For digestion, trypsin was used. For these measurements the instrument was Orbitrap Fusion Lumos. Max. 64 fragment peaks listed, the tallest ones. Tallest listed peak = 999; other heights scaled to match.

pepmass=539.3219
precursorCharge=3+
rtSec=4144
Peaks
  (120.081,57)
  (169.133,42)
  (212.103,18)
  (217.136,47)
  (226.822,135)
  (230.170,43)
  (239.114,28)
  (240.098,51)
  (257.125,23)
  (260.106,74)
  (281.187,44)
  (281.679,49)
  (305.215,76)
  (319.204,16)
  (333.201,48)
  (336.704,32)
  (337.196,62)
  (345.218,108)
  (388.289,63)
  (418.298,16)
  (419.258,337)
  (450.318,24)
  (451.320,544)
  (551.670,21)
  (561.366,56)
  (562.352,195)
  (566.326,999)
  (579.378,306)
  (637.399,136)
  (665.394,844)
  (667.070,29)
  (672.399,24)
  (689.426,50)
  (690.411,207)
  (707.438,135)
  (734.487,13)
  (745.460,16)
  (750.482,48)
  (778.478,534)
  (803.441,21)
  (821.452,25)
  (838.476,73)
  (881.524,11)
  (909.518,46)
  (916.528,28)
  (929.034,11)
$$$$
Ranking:
- [+304.2071]-NFVLMQQK[+304.2071] 99%
Molecular formula: C61[13C]14H124N14[15N]4O18S
Precursor error: +1.6 ppm
Share of listed intensity explained: 84%
Bonds covered: 7 of 7
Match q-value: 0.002
Precursor neutral mass: 1614.944 Da
Residues whose order the peaks leave open: none
Peaks accounted for:
566.326,b2
665.394,b3
451.320,y1
778.478,b4
419.258,b1
579.378,y2
690.411,y3-NH3
562.352,y2-NH3
637.399,a3
707.438,y3
305.215,whole tag
260.106,internal-MQ
838.476,y4
120.081,immonium F
561.366,y2-H2O
689.426,y3-H2O
281.679,y2-NH3++
750.482,a4
909.518,b5
821.452,y4-NH3
257.125,internal-QQ
881.524,a5